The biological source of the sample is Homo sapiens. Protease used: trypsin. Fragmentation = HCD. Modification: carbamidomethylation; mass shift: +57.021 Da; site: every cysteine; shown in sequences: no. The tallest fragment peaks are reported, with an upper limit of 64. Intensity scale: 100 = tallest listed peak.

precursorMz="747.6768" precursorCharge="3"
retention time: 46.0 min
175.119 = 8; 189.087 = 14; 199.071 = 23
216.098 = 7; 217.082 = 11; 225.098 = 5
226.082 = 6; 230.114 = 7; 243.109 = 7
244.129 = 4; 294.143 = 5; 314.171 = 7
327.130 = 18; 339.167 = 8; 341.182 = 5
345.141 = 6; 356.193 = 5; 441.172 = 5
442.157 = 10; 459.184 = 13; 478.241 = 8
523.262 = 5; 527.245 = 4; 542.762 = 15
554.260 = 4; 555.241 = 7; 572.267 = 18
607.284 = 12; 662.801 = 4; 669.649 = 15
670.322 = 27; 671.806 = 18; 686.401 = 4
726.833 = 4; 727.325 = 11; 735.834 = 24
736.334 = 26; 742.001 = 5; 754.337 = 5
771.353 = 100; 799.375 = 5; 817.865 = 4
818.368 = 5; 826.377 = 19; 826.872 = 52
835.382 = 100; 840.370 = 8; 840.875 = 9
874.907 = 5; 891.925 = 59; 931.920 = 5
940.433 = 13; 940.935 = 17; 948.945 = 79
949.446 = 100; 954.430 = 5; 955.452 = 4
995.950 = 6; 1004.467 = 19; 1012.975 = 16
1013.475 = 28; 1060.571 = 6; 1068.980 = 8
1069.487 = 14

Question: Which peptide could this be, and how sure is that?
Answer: DTQNLQAQEEEREFYNAR, 0.99

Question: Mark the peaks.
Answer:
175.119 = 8 y1; 189.087 = 14 a2; 199.071 = 23 b2-H2O
216.098 = 7 none; 217.082 = 11 b2; 225.098 = 5 none
226.082 = 6 none; 230.114 = 7 int(TQ); 243.109 = 7 int(QN)
244.129 = 4 none; 294.143 = 5 none; 314.171 = 7 none
327.130 = 18 b3-H2O; 339.167 = 8 none; 341.182 = 5 none
345.141 = 6 b3; 356.193 = 5 int(QNL); 441.172 = 5 b4-H2O
442.157 = 10 b4-NH3; 459.184 = 13 b4; 478.241 = 8 y7++
523.262 = 5 y4; 527.245 = 4 none; 542.762 = 15 y8++
554.260 = 4 b5-H2O; 555.241 = 7 b5-NH3; 572.267 = 18 b5
607.284 = 12 y9++; 662.801 = 4 y10-H2O++; 669.649 = 15 none
670.322 = 27 none; 671.806 = 18 y10++; 686.401 = 4 none
726.833 = 4 y11-H2O++; 727.325 = 11 y11-NH3++; 735.834 = 24 y11++
736.334 = 26 y11++ M+1; 742.001 = 5 precursor-NH3+++; 754.337 = 5 b7-NH3
771.353 = 100 none; 799.375 = 5 y6; 817.865 = 4 none
818.368 = 5 none; 826.377 = 19 y13-H2O++; 826.872 = 52 y13-NH3++
835.382 = 100 y13++; 840.370 = 8 none; 840.875 = 9 none
874.907 = 5 none; 891.925 = 59 y14++; 931.920 = 5 none
940.433 = 13 y15-NH3++; 940.935 = 17 y15-NH3++ M+1; 948.945 = 79 y15++
949.446 = 100 y15++ M+1; 954.430 = 5 none; 955.452 = 4 none
995.950 = 6 none; 1004.467 = 19 y16-NH3++; 1012.975 = 16 y16++
1013.475 = 28 y16++ M+1; 1060.571 = 6 none; 1068.980 = 8 none
1069.487 = 14 none